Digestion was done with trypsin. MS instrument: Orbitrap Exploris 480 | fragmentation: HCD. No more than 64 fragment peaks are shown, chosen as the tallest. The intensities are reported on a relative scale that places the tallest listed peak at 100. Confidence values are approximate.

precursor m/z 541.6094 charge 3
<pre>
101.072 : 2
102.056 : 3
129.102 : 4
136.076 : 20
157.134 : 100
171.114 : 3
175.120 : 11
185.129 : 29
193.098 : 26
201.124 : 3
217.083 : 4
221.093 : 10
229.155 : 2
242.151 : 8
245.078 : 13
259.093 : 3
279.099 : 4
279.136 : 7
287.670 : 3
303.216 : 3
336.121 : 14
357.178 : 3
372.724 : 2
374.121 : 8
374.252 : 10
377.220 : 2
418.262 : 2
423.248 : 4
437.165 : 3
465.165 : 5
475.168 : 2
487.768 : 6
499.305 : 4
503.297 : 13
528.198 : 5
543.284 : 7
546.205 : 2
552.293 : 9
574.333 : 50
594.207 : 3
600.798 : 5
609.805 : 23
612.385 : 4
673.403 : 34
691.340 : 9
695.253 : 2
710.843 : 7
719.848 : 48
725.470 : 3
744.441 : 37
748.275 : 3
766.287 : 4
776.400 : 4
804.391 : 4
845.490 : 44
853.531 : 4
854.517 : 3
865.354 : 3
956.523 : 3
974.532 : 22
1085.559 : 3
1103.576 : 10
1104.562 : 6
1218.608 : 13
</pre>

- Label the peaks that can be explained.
  m/z 157.134: a2
m/z 574.333: y5
m/z 719.848: y13++
m/z 845.490: y8
m/z 744.441: y7
m/z 673.403: y6
m/z 185.129: b2
m/z 193.098: internal GY-CO
m/z 609.805: y11++
m/z 974.532: y9
m/z 136.076: Imm-Y
m/z 336.121: internal GYD
m/z 1218.608: y11
m/z 245.078: internal DE
m/z 503.297: y4
m/z 175.120: y1
m/z 374.252: y3
m/z 221.093: internal GY
m/z 1103.576: y10
m/z 552.293: y10++
m/z 691.340: y12++
m/z 242.151: b3
m/z 374.121: internal DEE
m/z 543.284: y10-H2O++
m/z 710.843: y13-H2O++
m/z 487.768: y9++
m/z 465.165: internal GYDE
m/z 600.798: y11-H2O++
m/z 279.099: internal YD
m/z 217.083: internal DE-CO
m/z 423.248: y8++
m/z 102.056: Imm-E
m/z 171.114: internal LG
m/z 259.093: internal EE
m/z 287.670: y5++
m/z 956.523: y9-H2O
m/z 303.216: y2
m/z 1085.559: y10-H2O
m/z 475.168: internal DEET
m/z 372.724: y7++

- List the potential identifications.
  ALGYDEETAVAEAKR
Confidence in the match: very strong, 99%
Other contenders: none

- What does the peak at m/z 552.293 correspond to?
  That's y10++ at m/z 552.293, in other words the last 10 residues (EETAVAEAKR), charge 2+.